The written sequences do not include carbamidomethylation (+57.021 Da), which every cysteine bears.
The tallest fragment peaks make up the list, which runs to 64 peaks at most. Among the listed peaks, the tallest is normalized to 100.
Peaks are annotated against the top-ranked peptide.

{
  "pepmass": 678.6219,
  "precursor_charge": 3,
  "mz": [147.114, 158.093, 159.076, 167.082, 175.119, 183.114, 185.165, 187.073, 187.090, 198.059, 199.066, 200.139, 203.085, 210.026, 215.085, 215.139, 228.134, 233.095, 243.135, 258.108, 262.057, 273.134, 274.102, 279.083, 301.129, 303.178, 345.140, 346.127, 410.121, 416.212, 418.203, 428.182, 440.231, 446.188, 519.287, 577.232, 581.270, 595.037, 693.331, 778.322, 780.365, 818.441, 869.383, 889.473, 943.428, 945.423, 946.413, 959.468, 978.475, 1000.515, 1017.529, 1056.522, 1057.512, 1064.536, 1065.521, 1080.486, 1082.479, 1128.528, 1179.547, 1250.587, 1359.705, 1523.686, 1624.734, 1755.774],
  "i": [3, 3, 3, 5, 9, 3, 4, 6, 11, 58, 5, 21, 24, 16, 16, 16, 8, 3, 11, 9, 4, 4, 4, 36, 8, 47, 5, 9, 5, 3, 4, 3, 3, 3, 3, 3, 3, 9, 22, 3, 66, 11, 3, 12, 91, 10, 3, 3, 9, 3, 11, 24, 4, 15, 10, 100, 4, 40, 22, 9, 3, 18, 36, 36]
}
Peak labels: 158.09 [y1-NH3]; 159.08 [internal GE-CO]; 175.12 [y1]; 187.07 [internal GE]; 215.09 [b2-CH4SO]; 233.10 [internal MT]; 258.11 [internal GEA]; 273.13 [internal HY-CO]; 274.10 [internal SGE]; 279.08 [b2]; 301.13 [internal HY]; 303.18 [y3]; 345.14 [internal SGEA]; 346.13 [b3-CH4SO]; 410.12 [b3]; 418.20 [y4]; 581.27 [y11-H2O^2]; 693.33 [y7]; 780.37 [y8]; 869.38 [y17-H2O^2]; 943.43 [y9]; 1080.49 [y10]; 1179.55 [y11]; 1250.59 [y12]; 1523.69 [y15]; 1624.73 [y16]; 1755.77 [y17]
ID: MM(ox)MTSGEAVHYSGAFDAGR
P(correct): 65%
Competing matches: M(ox)MMTSGEAVHYSGAFDAGR (confidence 30%)
From protein: ADP/ATP translocase (BJF96_g4084, A0A2J8CXR0)

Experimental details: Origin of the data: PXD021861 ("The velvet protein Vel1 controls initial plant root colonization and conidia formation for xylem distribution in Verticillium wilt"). The sample was taken from Verticillium dahliae JR2. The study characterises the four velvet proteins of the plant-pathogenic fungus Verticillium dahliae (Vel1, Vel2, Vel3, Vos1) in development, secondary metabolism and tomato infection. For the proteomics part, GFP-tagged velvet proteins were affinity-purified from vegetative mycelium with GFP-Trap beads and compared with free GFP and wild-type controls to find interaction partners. Experimental condition: strain: JR2; material: mycelium; medium: potato dextrose medium; time: 72 h growth; extract: GFP-Trap affinity pull-down. Proteolytic enzyme: trypsin. The mass spectrometer used for acquisition was Q Exactive HF. The peak lists were processed by MaxQuant, which moves fragments of known charge to their 1+ m/z.